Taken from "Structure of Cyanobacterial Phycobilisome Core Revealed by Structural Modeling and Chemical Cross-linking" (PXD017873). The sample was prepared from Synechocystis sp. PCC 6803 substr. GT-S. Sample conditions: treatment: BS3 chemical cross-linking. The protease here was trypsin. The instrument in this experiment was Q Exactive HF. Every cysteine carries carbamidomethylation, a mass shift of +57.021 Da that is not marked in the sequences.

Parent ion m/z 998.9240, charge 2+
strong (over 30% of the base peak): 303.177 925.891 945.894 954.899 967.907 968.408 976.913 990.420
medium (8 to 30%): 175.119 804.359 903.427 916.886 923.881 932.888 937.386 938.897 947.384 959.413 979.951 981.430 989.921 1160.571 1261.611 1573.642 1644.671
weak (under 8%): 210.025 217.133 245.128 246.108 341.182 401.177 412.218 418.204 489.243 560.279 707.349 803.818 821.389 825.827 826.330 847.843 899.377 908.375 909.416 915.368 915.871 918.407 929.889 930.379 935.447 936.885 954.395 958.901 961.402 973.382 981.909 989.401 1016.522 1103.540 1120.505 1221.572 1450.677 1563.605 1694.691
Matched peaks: -
Sequence: no reliable match